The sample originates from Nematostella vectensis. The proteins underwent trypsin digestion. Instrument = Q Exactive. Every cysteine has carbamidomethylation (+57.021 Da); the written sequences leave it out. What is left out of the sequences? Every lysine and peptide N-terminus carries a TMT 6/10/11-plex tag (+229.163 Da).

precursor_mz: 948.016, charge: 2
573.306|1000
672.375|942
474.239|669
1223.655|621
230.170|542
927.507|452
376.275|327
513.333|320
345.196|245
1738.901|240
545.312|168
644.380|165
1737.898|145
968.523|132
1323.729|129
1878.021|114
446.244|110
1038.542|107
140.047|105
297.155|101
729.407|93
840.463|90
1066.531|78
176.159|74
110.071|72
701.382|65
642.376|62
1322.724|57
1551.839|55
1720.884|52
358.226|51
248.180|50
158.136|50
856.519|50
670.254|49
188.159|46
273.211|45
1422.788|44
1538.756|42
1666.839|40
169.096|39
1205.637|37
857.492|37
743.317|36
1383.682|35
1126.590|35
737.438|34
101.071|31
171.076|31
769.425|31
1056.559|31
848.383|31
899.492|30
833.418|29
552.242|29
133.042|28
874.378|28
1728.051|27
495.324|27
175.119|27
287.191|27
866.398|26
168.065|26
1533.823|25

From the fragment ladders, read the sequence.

The neutral mass calculated from the precursor m/z 948.016 and charge 2+ is 1894.017 Da.

y ions: C-terminus first, starting mass water plus a proton (19.018):
y1 376.275: +357.257 = K(+229.16)
y2 513.333: +137.058 = H
y3 642.376: +129.043 = E
y4 729.407: +87.031 = S
y6 927.507: +198.100 = a gap, perhaps P + T
y? 1223.655: +296.148 = a gap of unknown composition
y? 1322.724: +99.069 = V
From the last y ion up to MH+: 572.30 = a gap of unknown composition

The b series goes from the N-terminus, and its starting value is a proton (1.007):
b1 345.196: +344.189 = D with the terminal +229.16
b2 474.239: +129.043 = E
b3 573.306: +99.067 = V
b4 672.375: +99.069 = V
b5 769.425: +97.050 = P
b6 840.463: +71.038 = A
b7 968.523: +128.060 = Q

Result: DEVVPAQ[198.100 Da]SEHK, incomplete where a mass is shown.

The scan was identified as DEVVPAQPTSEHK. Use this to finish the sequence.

Gap 198.100 -> PT (198.100)
Peptide mass: 1894.020 Da (calculated).

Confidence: high, 99%
Fragment assignments: 101.071 = Q immonium, 110.071 = H immonium, 169.096 = PA internal, 230.170 = cleaved tag, 297.155 = PAQ internal, 345.196 = b1, 376.275 = y1, 446.244 = a2, 474.239 = b2, 495.324 = y2-H2O, 513.333 = y2, 545.312 = a3, 552.242 = PTSEH internal, 573.306 = b3, 642.376 = y3, 644.380 = a4, 672.375 = b4, 729.407 = y4, 769.425 = b5, 840.463 = b6, 927.507 = y6, 968.523 = b7, 1038.542 = y7-NH3, 1205.637 = y9-H2O, 1223.655 = y9, 1322.724 = y10